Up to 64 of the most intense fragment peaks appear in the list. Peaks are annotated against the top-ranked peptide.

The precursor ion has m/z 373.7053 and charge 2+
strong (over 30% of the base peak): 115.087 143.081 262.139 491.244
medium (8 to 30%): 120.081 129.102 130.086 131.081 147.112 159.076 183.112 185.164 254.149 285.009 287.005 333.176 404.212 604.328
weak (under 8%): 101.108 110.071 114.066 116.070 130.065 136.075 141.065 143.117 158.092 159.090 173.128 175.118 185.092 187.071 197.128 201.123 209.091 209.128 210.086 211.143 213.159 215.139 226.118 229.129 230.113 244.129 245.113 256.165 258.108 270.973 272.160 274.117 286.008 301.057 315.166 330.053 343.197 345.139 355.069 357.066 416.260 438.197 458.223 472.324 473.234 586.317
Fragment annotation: 147.11 y1 | 262.14 y2 | 333.18 y3 | 404.21 y4 | 491.24 y5 | 604.33 y6 | 143.08 b1 | 256.17 b2 | 343.20 b3 | 129.10 y1-H2O | 130.09 y1-NH3 | 244.13 y2-H2O | 245.11 y2-NH3 | 315.17 y3-H2O | 473.23 y5-H2O | 586.32 y6-H2O | 115.09 a1 | 131.08 SA-CO internal | 141.07 SA-H2O internal | 159.08 SA internal | 173.13 LS-CO internal | 183.11 LS-H2O internal | 187.07 AD internal | 201.12 LS internal | 230.11 SAA internal | 254.15 LSA-H2O internal | 258.11 AAD internal | 272.16 LSA internal | 345.14 SAAD internal | 101.11 immonium K
Possible identities:
1. (carb)-VLSAADK	very likely
PTMs: carbamylation on the N-terminus; Molecular formula: C31H55N9O12; Calculated mass: 745.3970 Da; Error: -1.3 ppm; Explained intensity: 74%; Order taken from the database: none

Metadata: Sampled organism(s): Rattus norvegicus. Conditions of this sample: method: nanoLC-MS/MS, data-dependent acquisition, label-free. The proteins were cleaved with trypsin.